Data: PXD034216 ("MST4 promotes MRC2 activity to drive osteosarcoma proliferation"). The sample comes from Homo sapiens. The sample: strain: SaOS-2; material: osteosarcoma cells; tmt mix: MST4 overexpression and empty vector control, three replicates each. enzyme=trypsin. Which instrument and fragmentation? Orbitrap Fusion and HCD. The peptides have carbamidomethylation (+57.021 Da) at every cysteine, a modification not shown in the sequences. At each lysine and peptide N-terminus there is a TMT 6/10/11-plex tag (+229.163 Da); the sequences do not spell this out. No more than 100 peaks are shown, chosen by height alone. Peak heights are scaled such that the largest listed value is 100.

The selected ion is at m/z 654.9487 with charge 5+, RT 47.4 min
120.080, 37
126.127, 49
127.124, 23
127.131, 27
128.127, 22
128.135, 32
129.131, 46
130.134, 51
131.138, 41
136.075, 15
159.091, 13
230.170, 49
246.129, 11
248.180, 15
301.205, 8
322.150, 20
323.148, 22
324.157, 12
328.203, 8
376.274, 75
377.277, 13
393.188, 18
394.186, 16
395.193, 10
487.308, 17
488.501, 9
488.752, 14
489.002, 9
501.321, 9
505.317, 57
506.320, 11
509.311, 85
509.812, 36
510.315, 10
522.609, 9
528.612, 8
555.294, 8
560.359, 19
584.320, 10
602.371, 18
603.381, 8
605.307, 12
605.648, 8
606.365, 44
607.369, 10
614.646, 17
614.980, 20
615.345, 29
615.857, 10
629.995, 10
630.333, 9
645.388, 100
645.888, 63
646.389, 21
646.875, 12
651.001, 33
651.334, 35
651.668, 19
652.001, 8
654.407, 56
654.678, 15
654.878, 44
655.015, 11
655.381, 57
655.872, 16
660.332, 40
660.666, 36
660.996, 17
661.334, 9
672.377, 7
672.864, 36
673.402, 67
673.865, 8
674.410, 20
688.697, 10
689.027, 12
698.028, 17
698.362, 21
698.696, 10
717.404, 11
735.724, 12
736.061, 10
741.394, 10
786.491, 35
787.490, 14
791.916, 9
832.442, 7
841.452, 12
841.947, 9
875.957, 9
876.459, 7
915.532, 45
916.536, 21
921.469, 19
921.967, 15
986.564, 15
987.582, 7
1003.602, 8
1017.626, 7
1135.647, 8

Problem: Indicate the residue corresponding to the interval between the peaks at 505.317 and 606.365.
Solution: Observed difference: 101.048. Matching residue: threonine (T). Residue mass: 101.048.

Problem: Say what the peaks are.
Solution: 376.274 is y1 | 505.317 is y2 | 606.365 is y3 | 646.875 is y9++ | 301.205 is b1 | 1017.626 is b5 | 509.311 is b5++ | 615.345 is b7++ | 672.864 is b8++ | 741.394 is b9++ | 791.916 is b10++ | 841.452 is b11++ | 921.469 is b12++ | 614.646 is b12+++ | 660.332 is b13+++ | 698.028 is b14+++ | 735.724 is b15+++ | 487.308 is y2-H2O | 717.404 is y4-NH3 | 832.442 is b11-H2O++ | 120.080 is imm(F) | 230.170 is intact tag | 126.127 is reporter | 127.124 is reporter | 127.131 is reporter | 128.127 is reporter | 128.135 is reporter | 129.131 is reporter | 130.134 is reporter | 131.138 is reporter | 377.277 is y1 isotope | 506.320 is y2 isotope | 509.812 is b5++ isotope | 510.315 is b5++ 2nd isotope | 607.369 is y3 isotope | 614.980 is b12+++ isotope | 660.666 is b13+++ isotope | 660.996 is b13+++ 2nd isotope | 661.334 is b13+++ 3rd isotope | 698.362 is b14+++ isotope | 698.696 is b14+++ 2nd isotope | 736.061 is b15+++ isotope | 841.947 is b11++ isotope | 921.967 is b12++ isotope

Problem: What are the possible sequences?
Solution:
1. AIMKDPDDHTVCHLLFANQTEK: 99%

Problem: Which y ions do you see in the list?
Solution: y1, y2, y3 and y9.

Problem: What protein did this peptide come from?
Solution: NADH-cytochrome b5 reductase 3 (CYB5R3, P00387), residues 193 to 214.

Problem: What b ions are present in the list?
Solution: b1, b5, b7, b8, b9, b10, b11, b12, b13, b14 and b15.

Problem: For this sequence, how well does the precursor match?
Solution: The expected m/z is 654.9502, making the error -2.3 ppm.